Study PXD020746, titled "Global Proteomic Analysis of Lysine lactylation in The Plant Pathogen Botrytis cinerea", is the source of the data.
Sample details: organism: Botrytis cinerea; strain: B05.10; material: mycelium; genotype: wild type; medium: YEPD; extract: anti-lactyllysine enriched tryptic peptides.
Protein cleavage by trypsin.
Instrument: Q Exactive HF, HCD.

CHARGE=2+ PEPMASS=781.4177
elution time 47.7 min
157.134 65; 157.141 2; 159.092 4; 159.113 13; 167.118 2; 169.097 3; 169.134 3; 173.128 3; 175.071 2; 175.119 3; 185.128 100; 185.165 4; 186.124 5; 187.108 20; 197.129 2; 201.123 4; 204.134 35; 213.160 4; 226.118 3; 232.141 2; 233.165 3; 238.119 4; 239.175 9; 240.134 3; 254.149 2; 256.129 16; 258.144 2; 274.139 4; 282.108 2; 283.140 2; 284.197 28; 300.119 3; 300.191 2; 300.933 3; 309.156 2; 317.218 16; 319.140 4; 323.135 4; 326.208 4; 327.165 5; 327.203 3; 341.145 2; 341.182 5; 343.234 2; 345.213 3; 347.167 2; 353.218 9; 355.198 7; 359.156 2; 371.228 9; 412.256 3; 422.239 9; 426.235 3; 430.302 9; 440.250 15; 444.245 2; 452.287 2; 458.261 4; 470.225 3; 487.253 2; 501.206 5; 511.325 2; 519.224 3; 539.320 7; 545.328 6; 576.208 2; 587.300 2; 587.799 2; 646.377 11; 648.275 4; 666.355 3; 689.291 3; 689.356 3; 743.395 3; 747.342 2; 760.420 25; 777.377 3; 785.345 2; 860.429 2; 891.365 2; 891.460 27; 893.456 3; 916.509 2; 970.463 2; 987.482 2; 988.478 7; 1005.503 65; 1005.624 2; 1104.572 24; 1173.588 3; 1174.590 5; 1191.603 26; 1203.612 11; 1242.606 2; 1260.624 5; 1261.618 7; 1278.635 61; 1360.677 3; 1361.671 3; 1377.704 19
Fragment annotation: 204.134 (y2 +GK); 317.218 (y3 +L); 430.302 (y4 +L); 545.328 (y5 +D); 646.377 (y6 +T); 760.420 (y7 +N); 891.460 (y8 +M); 1005.503 (y9 +N); 1104.572 (y10 +V); 1191.603 (y11 +S); 1278.635 (y12 +S); 1377.704 (y13 +V); 689.356 (y13²⁺); 185.128 (b2 +AI); 284.197 (b3 +V); 371.228 (b4 +S); 458.261 (b5 +S); 186.124 (y2-H2O); 187.108 (y2-NH3); 300.191 (y3-NH3); 743.395 (y7-NH3); 988.478 (y9-NH3); 1173.588 (y11-H2O); 587.300 (y11-H2O²⁺); 1260.624 (y12-H2O); 1261.618 (y12-NH3); 1360.677 (y13-NH3); 167.118 (b2-H2O); 353.218 (b4-H2O); 440.250 (b5-H2O); 539.320 (b6-H2O); 157.134 (a2); 343.234 (a4); 175.071 (int SS); 185.165 (int IV-CO); 213.160 (int IV); 256.129 (int VSS-H2O); 274.139 (int VSS); 587.799 (y11-H2O²⁺ iso1); 1361.671 (y13-NH3 iso1)
Peptide call: AIVSSVNMNTDLLGK
Conf.: 99%
Calculated mass: 1560.8181 Da
Matched intensity: 76%
Backbone bonds with an ion: 12 of 14
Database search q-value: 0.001
Termini: one end was not made by the enzyme